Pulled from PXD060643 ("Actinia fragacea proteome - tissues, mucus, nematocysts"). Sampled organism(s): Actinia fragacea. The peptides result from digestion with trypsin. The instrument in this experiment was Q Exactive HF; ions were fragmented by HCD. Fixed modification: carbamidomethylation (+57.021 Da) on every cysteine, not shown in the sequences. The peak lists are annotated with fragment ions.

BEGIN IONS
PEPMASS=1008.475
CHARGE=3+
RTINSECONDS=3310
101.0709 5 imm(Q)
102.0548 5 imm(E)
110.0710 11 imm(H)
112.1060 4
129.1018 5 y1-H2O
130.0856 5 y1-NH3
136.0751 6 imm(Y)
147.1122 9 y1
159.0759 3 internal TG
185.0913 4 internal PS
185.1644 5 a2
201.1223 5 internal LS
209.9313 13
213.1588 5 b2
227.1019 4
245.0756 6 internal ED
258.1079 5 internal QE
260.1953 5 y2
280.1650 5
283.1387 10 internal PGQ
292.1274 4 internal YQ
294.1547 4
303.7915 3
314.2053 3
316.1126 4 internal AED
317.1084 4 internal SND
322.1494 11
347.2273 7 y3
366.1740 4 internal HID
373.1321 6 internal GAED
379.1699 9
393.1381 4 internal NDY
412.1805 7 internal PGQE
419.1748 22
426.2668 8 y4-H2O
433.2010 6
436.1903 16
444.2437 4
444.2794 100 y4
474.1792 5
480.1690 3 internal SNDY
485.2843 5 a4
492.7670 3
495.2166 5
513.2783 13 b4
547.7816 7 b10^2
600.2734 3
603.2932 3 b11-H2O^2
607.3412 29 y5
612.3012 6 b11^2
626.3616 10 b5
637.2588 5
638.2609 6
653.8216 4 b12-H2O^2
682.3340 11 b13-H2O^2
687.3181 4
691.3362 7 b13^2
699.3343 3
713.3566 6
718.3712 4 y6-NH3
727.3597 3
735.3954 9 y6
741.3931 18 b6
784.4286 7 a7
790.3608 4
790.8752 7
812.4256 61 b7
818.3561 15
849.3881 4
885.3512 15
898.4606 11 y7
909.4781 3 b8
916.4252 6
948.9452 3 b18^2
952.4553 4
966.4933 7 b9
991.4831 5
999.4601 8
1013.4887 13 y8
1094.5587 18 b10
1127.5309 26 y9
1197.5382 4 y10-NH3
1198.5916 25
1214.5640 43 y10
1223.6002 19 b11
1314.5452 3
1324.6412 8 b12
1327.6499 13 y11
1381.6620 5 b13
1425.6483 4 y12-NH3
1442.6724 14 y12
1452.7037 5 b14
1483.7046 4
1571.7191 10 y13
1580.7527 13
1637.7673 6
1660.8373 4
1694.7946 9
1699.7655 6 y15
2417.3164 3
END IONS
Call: VIYHIDAPGQETGAEDLSNDYQYPSLK
How sure: 0.99
Competing matches: none found
Mods: none
Bonds covered: 24 of 26
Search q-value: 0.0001
Protein match: Uncharacterized protein ZK1073.1-like (LOC116302426, A0A6P8IKT5)
Precursor neutral mass: 3022.403 Da
Order taken from the database: V1-I2, Y3-H4